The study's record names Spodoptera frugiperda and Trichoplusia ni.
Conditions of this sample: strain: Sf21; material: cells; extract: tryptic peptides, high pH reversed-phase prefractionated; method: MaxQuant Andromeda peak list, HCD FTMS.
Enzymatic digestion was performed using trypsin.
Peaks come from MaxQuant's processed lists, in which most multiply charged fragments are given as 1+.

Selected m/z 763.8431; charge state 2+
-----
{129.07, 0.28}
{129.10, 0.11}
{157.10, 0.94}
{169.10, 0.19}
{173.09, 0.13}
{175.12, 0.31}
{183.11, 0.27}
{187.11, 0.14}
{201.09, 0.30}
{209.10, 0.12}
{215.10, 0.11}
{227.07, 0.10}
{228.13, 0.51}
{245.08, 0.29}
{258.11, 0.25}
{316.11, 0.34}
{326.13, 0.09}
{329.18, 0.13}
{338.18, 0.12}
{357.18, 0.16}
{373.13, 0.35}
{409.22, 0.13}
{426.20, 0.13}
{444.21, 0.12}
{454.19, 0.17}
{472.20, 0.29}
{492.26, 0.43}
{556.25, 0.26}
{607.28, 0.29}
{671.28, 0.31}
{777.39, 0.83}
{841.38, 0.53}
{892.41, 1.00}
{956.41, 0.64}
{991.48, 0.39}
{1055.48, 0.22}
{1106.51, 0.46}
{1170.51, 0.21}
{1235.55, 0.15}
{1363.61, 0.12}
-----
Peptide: VGAEDVDGIDM[Oxidation]AYR, probability 99%
Formula: C63H99N17O25S
Theoretical neutral mass: 1525.6719 Da
Share of listed intensity explained: 93%
Cleavages seen: 11 of 13
Neutral mass: 1525.672 Da
Peak identities: [(892.41, "y8-CH4SO"), (157.10, "b2"), (777.39, "y7-CH4SO"), (956.41, "y8"), (841.38, "y7"), (228.13, "b3"), (1106.51, "y10-CH4SO"), (492.26, "y4-CH4SO"), (991.48, "y9-CH4SO"), (373.13, "internal GAED"), (316.11, "internal AED"), (175.12, "y1"), (671.28, "y5"), (201.09, "internal AE"), (245.08, "internal ED"), (472.20, "b5"), (607.28, "y5-CH4SO"), (129.07, "internal GA"), (556.25, "y4"), (258.11, "internal GAE"), (1055.48, "y9"), (1170.51, "y10"), (454.19, "b5-H2O"), (357.18, "b4"), (1235.55, "y11-CH4SO"), (187.11, "internal DV-CO"), (173.09, "internal AE-CO"), (409.22, "y3"), (329.18, "a4"), (444.21, "a5"), (1363.61, "y13-CH4SO"), (338.18, "y2"), (129.10, "a2"), (215.10, "internal DV"), (227.07, "internal ED-H2O")]